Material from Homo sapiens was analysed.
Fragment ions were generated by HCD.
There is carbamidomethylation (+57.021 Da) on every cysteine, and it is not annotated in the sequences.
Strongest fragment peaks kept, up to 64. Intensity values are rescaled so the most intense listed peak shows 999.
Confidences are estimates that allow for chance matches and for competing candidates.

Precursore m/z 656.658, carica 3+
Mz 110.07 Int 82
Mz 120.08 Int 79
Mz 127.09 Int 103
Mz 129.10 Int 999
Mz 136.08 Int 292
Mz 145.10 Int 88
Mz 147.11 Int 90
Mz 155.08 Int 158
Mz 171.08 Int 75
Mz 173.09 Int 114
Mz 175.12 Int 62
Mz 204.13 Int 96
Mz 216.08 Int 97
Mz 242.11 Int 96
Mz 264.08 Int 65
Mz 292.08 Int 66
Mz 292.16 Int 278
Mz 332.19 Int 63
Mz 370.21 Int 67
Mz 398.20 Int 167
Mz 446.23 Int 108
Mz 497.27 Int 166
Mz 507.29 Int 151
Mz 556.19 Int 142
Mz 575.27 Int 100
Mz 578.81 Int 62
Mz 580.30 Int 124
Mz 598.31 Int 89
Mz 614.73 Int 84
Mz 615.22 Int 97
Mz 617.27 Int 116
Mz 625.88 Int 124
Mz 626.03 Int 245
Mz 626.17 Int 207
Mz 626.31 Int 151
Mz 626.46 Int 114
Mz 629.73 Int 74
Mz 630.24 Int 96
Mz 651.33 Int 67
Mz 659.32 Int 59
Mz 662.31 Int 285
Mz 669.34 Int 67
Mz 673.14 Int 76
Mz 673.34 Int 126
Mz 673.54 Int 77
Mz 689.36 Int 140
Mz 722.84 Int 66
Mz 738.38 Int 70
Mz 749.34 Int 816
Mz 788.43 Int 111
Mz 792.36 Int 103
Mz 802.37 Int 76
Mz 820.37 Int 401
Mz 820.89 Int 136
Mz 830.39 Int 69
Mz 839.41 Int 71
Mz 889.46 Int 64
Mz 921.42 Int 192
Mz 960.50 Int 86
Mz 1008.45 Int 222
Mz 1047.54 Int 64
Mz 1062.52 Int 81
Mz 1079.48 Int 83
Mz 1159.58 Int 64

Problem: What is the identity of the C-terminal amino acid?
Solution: It is lysine (K).

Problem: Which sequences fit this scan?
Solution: YKPGSGVVTASTASSENGAGK (99%)

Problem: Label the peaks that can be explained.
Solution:
y1-H2O 129.10
y8 749.34
y9 820.37
imm(Y) 136.08
y7 662.31
b2 292.16
y11 1008.45
y10 921.42
int(PGSGV) 398.20
int(PGSGVV) 497.27
int(PG) 155.08
b7 689.36
int(TA) 173.09
b8 788.43
b4 446.23
int(PG-CO) 127.09
y6 575.27
int(PGS) 242.11
y2 204.13
y1 147.11
int(TA-CO) 145.10
b10 960.50
y12 1079.48
y9-H2O 802.37
y19-NH3²⁺ 830.39
int(KPGS) 370.21
b9 889.46
b11 1047.54
y4 332.19

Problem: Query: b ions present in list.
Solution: b2, b4, b7, b8, b9, b10 and b11.

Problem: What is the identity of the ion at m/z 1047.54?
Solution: Assignment for m/z 1047.54: b11, i.e. the first 11 residues (YKPGSGVVTAS), charge 1+.

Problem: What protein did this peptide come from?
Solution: Large subunit GTPase 1 homolog (LSG1, Q9H089), residues 615 to 635.

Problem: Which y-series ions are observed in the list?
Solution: y1, y2, y4, y6, y7, y8, y9, y10, y11 and y12.